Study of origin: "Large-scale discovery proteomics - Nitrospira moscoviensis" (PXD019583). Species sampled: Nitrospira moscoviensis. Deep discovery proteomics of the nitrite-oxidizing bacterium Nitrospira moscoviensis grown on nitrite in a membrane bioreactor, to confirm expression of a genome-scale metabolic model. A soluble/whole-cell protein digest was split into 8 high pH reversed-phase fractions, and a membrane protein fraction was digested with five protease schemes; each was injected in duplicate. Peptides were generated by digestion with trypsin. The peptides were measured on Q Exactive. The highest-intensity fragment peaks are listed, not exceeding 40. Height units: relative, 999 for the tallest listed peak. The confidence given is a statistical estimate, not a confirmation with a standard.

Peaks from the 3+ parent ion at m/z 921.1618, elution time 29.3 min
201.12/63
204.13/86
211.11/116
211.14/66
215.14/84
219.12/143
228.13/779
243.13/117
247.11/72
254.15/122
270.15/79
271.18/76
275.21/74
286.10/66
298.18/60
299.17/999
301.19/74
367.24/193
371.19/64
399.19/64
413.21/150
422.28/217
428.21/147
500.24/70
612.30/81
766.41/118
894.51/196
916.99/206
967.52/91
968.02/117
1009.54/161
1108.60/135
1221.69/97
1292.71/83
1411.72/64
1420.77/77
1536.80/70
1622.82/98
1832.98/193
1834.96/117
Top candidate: INALESSLTPLSDQALVDKTQDFKK - 98%
PTMs: none
Monoisotopic mass: 2760.4545 Da
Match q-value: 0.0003
Taxon: Nitrospira moscoviensis
Precursor neutral mass: 2760.464 Da
Residues whose order the peaks leave open: I1-N2, L4-L8, P10-D13, T20-D22
Peak annotations:
ion	m/z
int(SL)	201.12
b2-NH3	211.11
int(PL)	211.14
int(LT)	215.14
b2	228.13
int(LE)	243.13
a3	271.18
y2	275.21
int(PLS)	298.18
b3	299.17
int(PLSD)	413.21
y3	422.28
int(NALE)	428.21
int(PLSDQA)	612.30
y6	766.41
y7	894.51
y16++	916.99
y17++	967.52
y17++ iso1	968.02
y8	1009.54
y9	1108.60
y10	1221.69
y11	1292.71
y12	1420.77
y16	1832.98